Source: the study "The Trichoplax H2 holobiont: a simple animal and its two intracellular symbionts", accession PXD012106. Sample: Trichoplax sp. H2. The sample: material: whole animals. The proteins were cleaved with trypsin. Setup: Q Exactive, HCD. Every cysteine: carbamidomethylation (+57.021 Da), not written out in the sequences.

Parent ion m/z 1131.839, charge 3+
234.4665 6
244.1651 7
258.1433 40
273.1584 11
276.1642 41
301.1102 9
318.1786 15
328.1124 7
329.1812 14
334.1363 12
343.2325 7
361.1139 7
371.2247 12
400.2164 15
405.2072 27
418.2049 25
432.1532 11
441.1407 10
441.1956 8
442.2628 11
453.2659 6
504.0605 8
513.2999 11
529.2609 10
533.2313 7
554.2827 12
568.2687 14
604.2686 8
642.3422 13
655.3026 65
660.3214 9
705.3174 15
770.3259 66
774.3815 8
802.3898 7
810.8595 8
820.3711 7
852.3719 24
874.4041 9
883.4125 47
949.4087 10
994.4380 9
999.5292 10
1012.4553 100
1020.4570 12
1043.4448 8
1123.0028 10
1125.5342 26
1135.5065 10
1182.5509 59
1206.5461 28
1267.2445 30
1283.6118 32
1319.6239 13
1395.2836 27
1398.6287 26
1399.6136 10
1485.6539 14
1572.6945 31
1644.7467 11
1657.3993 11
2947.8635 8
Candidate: SGIIAAECAFDAIANDMASSDTGIEIDSYETR (99%)
Modified residues: only the fixed ones | Formula: C141H221N37O56S2 | Matched intensity: 66% | Bonds covered: 21 of 31 | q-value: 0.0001 | From protein: Electron transfer flavoprotein-ubiquinone oxidoreductase (TRIADDRAFT_56357, B3RXW8) | Protein positions: 402-433 | Residues the ladder does not order: S1-I3, C8-D11, A14-A18, T31-R32
Identified fragments: 258.14 is b3; 276.16 is y2; 301.11 is internal AND; 334.14 is internal AFD; 343.23 is a4; 361.11 is internal AEC; 371.22 is b4; 405.21 is y3; 432.15 is internal AAEC; 442.26 is b5; 513.30 is b6; 568.27 is y4; 642.34 is b7; 655.30 is y5; 770.33 is y6; 883.41 is y7; 994.44 is y8-H2O; 1012.46 is y8; 1125.53 is y9; 1135.51 is b11; 1182.55 is y10; 1206.55 is b12; 1283.61 is y11; 1319.62 is b13; 1398.63 is y12; 1485.65 is y13; 1572.69 is y14; 1644.75 is y31-H2O^2